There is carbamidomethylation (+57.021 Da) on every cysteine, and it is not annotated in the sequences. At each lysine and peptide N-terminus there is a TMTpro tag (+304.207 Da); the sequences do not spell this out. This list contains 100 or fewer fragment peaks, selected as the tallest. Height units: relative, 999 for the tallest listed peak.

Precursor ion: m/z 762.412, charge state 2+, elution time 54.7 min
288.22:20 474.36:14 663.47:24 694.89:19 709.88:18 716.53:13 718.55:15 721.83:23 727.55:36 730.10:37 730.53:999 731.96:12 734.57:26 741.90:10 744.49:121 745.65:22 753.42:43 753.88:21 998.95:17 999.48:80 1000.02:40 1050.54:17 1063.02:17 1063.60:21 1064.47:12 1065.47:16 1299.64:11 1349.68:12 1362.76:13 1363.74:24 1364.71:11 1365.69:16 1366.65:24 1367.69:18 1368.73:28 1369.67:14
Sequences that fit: {"QM(+15.99)NLNESVLR": "90%"}
Modifications: oxidation on M2; Chemical formula: C57[13C]7H111N17[15N]2O21S; Monoisotopic mass: 1522.8098 Da; Protein match: Small ribosomal subunit protein bS6 (rpsF, A0ABY3WY54); Residues: 78-87; Observed mass: 1522.809 Da
Fragment annotation: 288.22 = y2 +LR, 1050.54 = b6, 1349.68 = b9 +SVL, 753.42 = precursor-H2O++

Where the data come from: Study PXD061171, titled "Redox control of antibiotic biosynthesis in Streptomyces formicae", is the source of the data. Sample source (organism): Streptomyces formicae. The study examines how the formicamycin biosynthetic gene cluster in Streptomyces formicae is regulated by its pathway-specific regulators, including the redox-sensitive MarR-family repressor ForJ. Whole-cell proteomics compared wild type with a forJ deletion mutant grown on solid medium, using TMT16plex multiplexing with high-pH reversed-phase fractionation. Recorded for this sample: material: whole-cell biomass; medium: SFM agar; time: 5 days growth. Protein cleavage by trypsin. Run on Orbitrap Eclipse, fragmented with CID. MS2 resolution: low (0.5 m/z tolerance).